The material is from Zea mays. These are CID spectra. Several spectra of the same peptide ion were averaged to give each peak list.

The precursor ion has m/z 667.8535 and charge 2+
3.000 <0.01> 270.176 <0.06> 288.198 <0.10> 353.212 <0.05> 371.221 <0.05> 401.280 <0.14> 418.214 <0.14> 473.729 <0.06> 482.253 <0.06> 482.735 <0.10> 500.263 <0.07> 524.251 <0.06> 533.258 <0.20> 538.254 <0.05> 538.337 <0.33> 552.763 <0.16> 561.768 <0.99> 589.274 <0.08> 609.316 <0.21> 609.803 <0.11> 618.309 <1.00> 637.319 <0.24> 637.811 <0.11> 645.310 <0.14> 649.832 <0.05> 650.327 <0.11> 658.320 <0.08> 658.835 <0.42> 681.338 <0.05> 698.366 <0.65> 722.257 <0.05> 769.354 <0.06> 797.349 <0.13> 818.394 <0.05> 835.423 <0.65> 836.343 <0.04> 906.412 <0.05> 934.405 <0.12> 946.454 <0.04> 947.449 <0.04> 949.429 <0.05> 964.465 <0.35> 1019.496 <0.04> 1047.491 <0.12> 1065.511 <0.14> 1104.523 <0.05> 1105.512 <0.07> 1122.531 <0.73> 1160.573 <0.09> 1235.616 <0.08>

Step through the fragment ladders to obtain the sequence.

Precursor m/z = 667.8535, charge = 2+, neutral mass = 1333.692 Da.

Reading from the C-terminal end, the y series starts at water plus a proton (19.018):
y2 288.198: +269.180 = a gap consistent with L/I + R
y3 401.280: +113.082 = L/I
y4 538.337: +137.057 = H
y? 698.366: +160.029 = a gap consistent with C + G
y? 835.423: +137.057 = H
y? 964.465: +129.042 = E
y? 1065.511: +101.046 = T
y? 1122.531: +57.020 = G
y? 1235.616: +113.085 = L/I
Whole peptide (MH+) minus the last y ion: 99.08 = V

b ladder as read from the N-terminus, with a proton (1.007) as the base:
b? 270.176: +269.169 = a gap consistent with L/I + R
b? 371.221: +101.045 = T
b? 500.263: +129.042 = E
b? 637.319: +137.056 = H
b? 797.349: +160.030 = a gap consistent with C + G
b? 934.405: +137.056 = H
b? 1047.491: +113.086 = L/I
b? 1160.573: +113.082 = L/I
Last b ion to whole peptide (MH+, less water): 156.12 = R

Combined: VLGTEH[160.030 Da]HLLR. These steps give only the mass of each gap. L is written for L/I.

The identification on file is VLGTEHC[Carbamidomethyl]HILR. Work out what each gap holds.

- C[Carbamidomethyl]: calculated 160.031, observed 160.030
Total: 1333.692 Da calculated, 1333.692 Da from the precursor.

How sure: 99%
Ion assignments: 288.198 is y2, 401.280 is y3, 538.337 is y4, 698.366 is y5, 835.423 is y6, 418.214 is y6++, 964.465 is y7, 482.735 is y7++, 1065.511 is y8, 533.258 is y8++, 1122.531 is y9, 561.768 is y9++, 1235.616 is y10, 618.309 is y10++, 270.176 is b3, 371.221 is b4, 500.263 is b5, 637.319 is b6, 797.349 is b7, 934.405 is b8, 1047.491 is b9, 524.251 is b9++, 1160.573 is b10, 681.338 is y5-NH3, 818.394 is y6-NH3, 946.454 is y7-H2O, 473.729 is y7-H2O++, 1104.523 is y9-H2O, 1105.512 is y9-NH3, 552.763 is y9-H2O++, 609.803 is y10-NH3++, 353.212 is b4-H2O, 482.253 is b5-H2O, 769.354 is a7, 906.412 is a8, 1019.496 is a9, 658.835 is prec-H2O++, 947.449 is y7-H2O isotope